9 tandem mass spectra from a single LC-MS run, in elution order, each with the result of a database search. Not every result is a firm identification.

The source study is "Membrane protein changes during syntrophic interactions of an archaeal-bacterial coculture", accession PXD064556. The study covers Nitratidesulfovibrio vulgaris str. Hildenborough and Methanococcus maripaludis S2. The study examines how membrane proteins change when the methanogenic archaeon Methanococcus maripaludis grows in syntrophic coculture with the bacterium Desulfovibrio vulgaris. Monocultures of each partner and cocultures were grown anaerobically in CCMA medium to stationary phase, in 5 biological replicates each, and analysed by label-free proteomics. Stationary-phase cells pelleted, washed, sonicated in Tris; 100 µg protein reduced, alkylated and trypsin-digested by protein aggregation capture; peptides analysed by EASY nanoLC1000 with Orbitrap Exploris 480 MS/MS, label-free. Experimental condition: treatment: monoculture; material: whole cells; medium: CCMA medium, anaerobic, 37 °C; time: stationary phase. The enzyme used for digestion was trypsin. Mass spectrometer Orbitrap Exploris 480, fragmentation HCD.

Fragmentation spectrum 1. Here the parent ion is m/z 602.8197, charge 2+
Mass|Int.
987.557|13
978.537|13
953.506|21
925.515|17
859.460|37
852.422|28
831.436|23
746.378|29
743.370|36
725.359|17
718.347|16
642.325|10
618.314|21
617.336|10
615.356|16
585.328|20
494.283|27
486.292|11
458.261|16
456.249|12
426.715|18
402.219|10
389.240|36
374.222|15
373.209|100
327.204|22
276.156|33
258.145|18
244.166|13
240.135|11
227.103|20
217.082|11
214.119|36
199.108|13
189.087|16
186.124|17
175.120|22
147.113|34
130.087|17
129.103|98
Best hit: SEKLEMIPEK via the M+1 peak - 0.99
Intensity explained: 57% | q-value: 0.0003
Peak annotations:
147.113	y1
276.156	y2
373.209	y3
486.292	y4
617.336	y5
746.378	y6
859.460	y7
987.557	y8
494.283	y8++
217.082	b2
458.261	b4
718.347	b6
831.436	b7
129.103	y1-H2O
130.087	y1-NH3
258.145	y2-H2O
189.087	a2
199.108	internal PE-CO
227.103	internal PE

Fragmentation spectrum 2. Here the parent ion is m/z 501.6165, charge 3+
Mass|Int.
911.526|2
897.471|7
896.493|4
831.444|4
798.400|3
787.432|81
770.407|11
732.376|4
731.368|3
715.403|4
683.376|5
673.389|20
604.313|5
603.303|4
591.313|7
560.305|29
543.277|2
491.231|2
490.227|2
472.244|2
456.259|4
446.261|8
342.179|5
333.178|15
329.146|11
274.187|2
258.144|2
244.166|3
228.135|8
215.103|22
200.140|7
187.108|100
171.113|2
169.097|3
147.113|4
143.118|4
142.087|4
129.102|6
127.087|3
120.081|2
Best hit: unidentified

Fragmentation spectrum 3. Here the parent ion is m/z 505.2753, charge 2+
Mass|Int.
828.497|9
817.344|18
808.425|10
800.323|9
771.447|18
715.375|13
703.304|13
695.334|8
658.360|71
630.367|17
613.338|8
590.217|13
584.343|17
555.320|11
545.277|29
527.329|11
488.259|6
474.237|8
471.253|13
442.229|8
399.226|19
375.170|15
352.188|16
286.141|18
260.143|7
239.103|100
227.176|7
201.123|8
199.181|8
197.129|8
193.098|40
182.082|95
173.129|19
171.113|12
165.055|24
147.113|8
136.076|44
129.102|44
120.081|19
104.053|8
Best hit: MKDVAIIGY - 0.99
Precursor error: +4.6 ppm | Intensity explained: 59% | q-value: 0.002
Peak annotations:
182.082	y1
239.103	y2
352.188	y3
260.143	b2
375.170	b3
474.237	b4
545.277	b5
658.360	b6
771.447	b7
630.367	a6
171.113	internal VA
199.181	internal II-CO
227.176	internal II
286.141	internal DVA
399.226	internal DVAI
104.053	imm. M
136.076	imm. Y

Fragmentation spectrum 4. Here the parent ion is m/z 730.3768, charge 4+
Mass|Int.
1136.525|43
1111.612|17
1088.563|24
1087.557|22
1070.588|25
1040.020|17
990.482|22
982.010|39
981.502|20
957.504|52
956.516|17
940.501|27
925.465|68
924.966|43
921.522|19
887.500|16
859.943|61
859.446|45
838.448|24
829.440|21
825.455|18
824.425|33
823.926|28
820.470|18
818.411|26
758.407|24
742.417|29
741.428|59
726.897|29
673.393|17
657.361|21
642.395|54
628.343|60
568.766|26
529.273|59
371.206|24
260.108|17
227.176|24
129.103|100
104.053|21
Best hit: KSLN(+0.98)NVTAQLMAYDEKGDVVLVSAHSK - 0.50 / KSLNN(+0.98)VTAQLMAYDEKGDVVLVSAHSK - 0.45
The site of the modification is ambiguous.
Peak annotations for the leading candidate:
371.206	y3
529.273	y5
628.343	y6
741.428	y7
1111.612	y11
823.926	y15++
859.446	y16++
924.966	y17++
981.502	y18++
657.361	b6
758.407	b7
829.440	b8
957.504	b9
1070.588	b10
990.482	b18++
1040.020	b19++
129.103	y1-H2O
104.053	imm. M
824.425	y15++ iso1
859.943	y16++ iso1
925.465	y17++ iso1
982.010	y18++ iso1

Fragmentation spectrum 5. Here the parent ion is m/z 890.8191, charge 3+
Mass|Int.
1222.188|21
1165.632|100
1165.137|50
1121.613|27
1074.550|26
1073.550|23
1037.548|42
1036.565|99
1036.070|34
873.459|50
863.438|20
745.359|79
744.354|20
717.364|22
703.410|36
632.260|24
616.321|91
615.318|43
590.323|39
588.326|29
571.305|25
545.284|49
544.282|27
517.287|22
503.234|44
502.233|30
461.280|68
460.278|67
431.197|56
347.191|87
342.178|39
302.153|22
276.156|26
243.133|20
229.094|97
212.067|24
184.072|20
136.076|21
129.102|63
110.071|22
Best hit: unassigned

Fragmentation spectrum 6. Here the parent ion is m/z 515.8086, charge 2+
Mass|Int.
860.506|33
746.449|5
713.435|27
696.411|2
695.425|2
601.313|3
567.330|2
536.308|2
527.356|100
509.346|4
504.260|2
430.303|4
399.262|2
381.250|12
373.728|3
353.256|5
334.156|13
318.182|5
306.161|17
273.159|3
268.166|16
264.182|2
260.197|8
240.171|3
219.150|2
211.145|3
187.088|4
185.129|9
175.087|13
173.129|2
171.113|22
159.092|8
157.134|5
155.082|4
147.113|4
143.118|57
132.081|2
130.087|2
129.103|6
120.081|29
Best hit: AVFWPGILK - 0.99
Precursor error: +1.5 ppm | Intensity explained: 84% | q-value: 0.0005
Peak annotations:
147.113	y1
260.197	y2
430.303	y4
527.356	y5
264.182	y5++
713.435	y6
860.506	y7
171.113	b2
318.182	b3
504.260	b4
601.313	b5
129.103	y1-H2O
130.087	y1-NH3
696.411	y6-NH3
143.118	a2
155.082	internal PG
268.166	internal PGI
306.161	internal FW-CO
334.156	internal FW
381.250	internal PGIL
120.081	imm. F
159.092	imm. W

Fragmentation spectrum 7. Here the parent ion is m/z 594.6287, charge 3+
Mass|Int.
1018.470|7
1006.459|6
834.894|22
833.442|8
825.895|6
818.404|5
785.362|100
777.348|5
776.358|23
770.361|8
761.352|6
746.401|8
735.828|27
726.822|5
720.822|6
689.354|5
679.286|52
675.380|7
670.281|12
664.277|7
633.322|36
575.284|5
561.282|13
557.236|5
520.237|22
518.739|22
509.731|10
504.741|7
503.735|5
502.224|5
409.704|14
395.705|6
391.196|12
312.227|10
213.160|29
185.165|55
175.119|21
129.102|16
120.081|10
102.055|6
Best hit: LVVIPEEMSILESER plus a calcium ion in place of two protons (+37.947 Da), site not determined - 0.45 / IVVIPEEMSILESER, carrying a calcium ion in place of two protons (+37.947 Da) at an undetermined site - 0.45
The sequence fits with Ile and with Leu.
Peak annotations for the leading candidate:
175.119	y1
391.196	y3
520.237	y4
633.322	y5
746.401	y6
833.442	y7
679.286	y11++
735.828	y12++
785.362	y13++
834.894	y14++
213.160	b2
312.227	b3
818.404	b7
502.224	y4-H2O
557.236	y9-H2O++
670.281	y11-H2O++
726.822	y12-H2O++
776.358	y13-H2O++
825.895	y14-H2O++
1018.470	b9-H2O
185.165	a2
102.055	imm. E

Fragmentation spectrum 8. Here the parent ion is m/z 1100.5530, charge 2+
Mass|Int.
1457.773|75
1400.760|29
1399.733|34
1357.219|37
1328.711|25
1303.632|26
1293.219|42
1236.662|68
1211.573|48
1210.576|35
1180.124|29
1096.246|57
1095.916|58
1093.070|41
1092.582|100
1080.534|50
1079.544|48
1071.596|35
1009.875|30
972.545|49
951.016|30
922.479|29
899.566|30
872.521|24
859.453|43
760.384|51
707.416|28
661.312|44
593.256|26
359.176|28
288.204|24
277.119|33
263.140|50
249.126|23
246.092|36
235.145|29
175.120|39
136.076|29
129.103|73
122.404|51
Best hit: VYIADLN(+0.98)SIMGTGDNFEIVK - 0.45 / VYIADLNSIMGTGDNFEIVK via the M+1 peak - 0.10 / other - 0.45
Either deamidation, or the instrument picked a heavier isotope.
Peak annotations for the leading candidate:
1079.544	y10
1210.576	y11
263.140	b2
129.103	y1-H2O
235.145	a2
136.076	imm. Y
1211.573	y11 iso1

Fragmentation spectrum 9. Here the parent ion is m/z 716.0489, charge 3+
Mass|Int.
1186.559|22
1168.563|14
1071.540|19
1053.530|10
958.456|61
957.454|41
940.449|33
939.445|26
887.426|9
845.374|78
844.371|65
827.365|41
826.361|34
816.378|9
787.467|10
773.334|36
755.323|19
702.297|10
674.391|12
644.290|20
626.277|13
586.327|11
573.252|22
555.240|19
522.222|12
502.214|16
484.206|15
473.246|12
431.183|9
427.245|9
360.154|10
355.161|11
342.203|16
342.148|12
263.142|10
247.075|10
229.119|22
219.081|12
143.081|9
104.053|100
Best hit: DRHGEFM(+15.99)ATLALIAQTLNK via the M+1 peak - 0.50 / DRH(+15.99)GEFMATLALIAQTLNK via the M+1 peak - 0.10 / other - 0.40
The site of the modification is ambiguous.
Peak annotations for the leading candidate:
674.391	y6
787.467	y7
586.327	y5-NH3
522.222	b9-H2O++
104.053	imm. M